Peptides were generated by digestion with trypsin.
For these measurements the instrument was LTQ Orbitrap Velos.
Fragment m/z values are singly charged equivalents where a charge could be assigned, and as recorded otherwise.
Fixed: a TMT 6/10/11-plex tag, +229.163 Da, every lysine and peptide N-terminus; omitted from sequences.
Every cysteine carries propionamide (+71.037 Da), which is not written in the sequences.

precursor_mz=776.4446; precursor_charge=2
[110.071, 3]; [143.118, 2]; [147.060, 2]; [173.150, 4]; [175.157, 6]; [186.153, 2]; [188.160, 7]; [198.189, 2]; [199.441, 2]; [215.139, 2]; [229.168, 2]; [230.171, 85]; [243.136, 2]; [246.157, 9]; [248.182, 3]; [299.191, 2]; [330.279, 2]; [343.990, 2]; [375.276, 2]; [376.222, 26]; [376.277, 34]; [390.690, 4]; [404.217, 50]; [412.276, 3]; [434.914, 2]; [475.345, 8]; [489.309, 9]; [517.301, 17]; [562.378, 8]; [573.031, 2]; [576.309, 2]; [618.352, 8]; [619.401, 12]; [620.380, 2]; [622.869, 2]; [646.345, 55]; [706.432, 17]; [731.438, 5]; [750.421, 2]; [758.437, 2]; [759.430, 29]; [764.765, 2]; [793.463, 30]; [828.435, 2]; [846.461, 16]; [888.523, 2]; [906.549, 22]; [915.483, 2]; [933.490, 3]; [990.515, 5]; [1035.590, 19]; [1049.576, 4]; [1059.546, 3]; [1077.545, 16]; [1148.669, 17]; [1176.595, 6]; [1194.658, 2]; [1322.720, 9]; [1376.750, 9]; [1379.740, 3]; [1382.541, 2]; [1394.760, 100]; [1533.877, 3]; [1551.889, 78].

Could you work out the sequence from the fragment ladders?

The neutral mass is 1550.875 Da for the 2+ precursor at m/z 776.4446.

Take water plus a proton (19.018) as the start and read the y series from the C-terminus:
y1 376.277: +357.259 = K(+229.16)
y2 475.345: +99.068 = V
y3 562.378: +87.033 = S
y4 619.401: +57.023 = G
y5 706.432: +87.031 = S
y6 793.463: +87.031 = S
y7 906.549: +113.086 = L/I
y8 1035.590: +129.041 = E
y9 1148.669: +113.079 = L/I
Going from the last y ion to the whole peptide (MH+): 403.21 = C(+71.04) with the terminal +229.16

The b-ion series, read from the N-terminus, with a start of 1.007 (one proton):
b1 404.217: +403.210 = C(+71.04) with the terminal +229.16
b2 517.301: +113.084 = L/I
b3 646.345: +129.044 = E
b4 759.430: +113.085 = L/I
b5 846.461: +87.031 = S
b6 933.490: +87.029 = S
b7 990.515: +57.025 = G
b8 1077.545: +87.030 = S
Subtracting water and the last b ion from MH+: 456.33 = a gap that fits K(+229.16) + V (order open)

The matching sequence is CIELSSGSVK, which has a calculated mass of 1550.874 Da. The masses do not tell L from I, so that choice is not read from the ladders.

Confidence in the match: 99%
Ion assignments: 215.139: internal IE-CO, 230.171: intact tag, 243.136: internal IE, 376.222: a1, 376.277: y1, 404.217: b1, 475.345: y2, 489.309: a2, 517.301: b2, 562.378: y3, 618.352: a3, 619.401: y4, 646.345: b3, 706.432: y5, 731.438: a4, 759.430: b4, 793.463: y6, 846.461: b5, 906.549: y7, 915.483: b6-H2O, 933.490: b6, 990.515: b7, 1035.590: y8, 1059.546: b8-H2O, 1077.545: b8, 1148.669: y9, 1551.889: p